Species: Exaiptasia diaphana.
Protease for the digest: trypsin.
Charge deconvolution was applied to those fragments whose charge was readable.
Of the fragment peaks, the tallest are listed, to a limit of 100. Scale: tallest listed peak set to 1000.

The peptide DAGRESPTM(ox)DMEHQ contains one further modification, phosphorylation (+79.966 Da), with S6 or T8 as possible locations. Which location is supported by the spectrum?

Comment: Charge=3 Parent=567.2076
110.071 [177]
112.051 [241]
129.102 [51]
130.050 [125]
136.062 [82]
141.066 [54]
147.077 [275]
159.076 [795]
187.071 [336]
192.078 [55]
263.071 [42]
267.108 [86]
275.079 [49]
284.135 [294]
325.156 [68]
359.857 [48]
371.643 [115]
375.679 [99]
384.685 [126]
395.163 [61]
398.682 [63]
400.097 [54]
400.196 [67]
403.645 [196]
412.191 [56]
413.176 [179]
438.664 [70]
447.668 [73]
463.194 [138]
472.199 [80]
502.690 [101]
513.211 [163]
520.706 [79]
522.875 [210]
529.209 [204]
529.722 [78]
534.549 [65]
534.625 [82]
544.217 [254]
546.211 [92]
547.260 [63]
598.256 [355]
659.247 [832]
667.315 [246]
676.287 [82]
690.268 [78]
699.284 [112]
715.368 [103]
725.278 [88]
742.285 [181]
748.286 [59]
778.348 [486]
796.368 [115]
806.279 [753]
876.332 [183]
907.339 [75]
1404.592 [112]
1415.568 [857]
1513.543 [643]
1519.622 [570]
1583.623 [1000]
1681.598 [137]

Site = S6; peptide = DAGRES(ph)PTM(ox)DMEHQ. The ions y8(2+) at 502.690 and y7 at 907.339 fit S6 and not T8.

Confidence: firm
Fragment annotation:
147.077 → y1
284.135 → y2
413.176 → y3
544.217 → y4
659.247 → y5
806.279 → y6
403.645 → y6(2+)
907.339 → y7
502.690 → y8(2+)
1513.543 → y12
187.071 → b2
400.196 → b4
447.668 → b8(2+)
130.050 → y1-NH3
267.108 → y2-NH3
395.163 → y3-H2O
742.285 → y6-CH4SO
371.643 → y6-CH4SO(2+)
1415.568 → y12-H3PO4
598.256 → b6-H3PO4
796.368 → b8-H3PO4
876.332 → b8-H2O
398.682 → b8-H3PO4(2+)
438.664 → b8-H2O(2+)
472.199 → b9-H3PO4(2+)
529.722 → b10-H3PO4(2+)
159.076 → a2
534.549 → precursor-H3PO4(3+)
263.071 → internal M(ox)D
110.071 → imm. H